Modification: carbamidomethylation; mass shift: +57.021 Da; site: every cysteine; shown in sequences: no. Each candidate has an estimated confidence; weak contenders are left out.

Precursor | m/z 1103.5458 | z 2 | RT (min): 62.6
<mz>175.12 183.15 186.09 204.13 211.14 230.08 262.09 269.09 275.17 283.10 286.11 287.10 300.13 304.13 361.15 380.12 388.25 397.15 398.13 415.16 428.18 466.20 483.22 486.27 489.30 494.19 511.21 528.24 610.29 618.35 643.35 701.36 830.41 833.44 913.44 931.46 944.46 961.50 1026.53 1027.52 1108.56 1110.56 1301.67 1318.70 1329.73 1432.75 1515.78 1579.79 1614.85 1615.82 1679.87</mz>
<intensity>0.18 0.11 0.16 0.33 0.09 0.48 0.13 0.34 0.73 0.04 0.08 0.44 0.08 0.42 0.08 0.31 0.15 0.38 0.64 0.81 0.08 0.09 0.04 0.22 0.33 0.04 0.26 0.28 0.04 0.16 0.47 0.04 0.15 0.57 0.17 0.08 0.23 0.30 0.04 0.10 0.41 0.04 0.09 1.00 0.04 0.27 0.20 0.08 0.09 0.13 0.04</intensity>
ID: DNGQIVM[Oxidation]NPLFQSQETIAGK (secure, 99%)
Elemental formula: C94H152N26O33S | Calculated monoisotopic mass: 2205.0736 Da | Matched intensity: 79% | Cleavages seen: 15 of 19 | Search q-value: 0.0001 | Protein: Vacuolar protein sorting-associated protein 26A (VPS26A, Q9FJD0) | Location: 32-51 | Organism: Arabidopsis thaliana | Precursor neutral mass: 2205.077 Da
Fragment annotation: PL-CO internal 183.15; GQ internal 186.09; y2 204.13; PL internal 211.14; b2 230.08; M[Oxidation]N internal 262.09; b3-H2O 269.09; y3 275.17; b3 287.10; NGQ internal 300.13; VM[Oxidation]N internal 361.15; y4 388.25; b4-H2O 397.15; b4-NH3 398.13; b4 415.16; PLFQ internal 486.27; y5 489.30; b5-NH3 511.21; b5 528.24; b6-NH3 610.29; y6 618.35; PLFQSQ internal 701.36; y8 833.44; y9-NH3 944.46; y9 961.50; y10 1108.56; y12-NH3 1301.67; y12 1318.70; y13 1432.75; y14-CH4SO 1515.78; y14 1579.79; y15-CH4SO 1614.85

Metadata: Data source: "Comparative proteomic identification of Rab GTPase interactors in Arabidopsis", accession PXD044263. Derived from Arabidopsis thaliana. Sample details: strain: Col-0; material: roots; treatment: naphthyl acetic acid; dose: 5 µM; time: 3 days after treatment (17 days growth); medium: 0.3x Murashige and Skoog, 1% sucrose, liquid; extract: anti-GFP co-immunoprecipitation of crosslinked microsomes. Protease used: trypsin. Spectra from Q Exactive.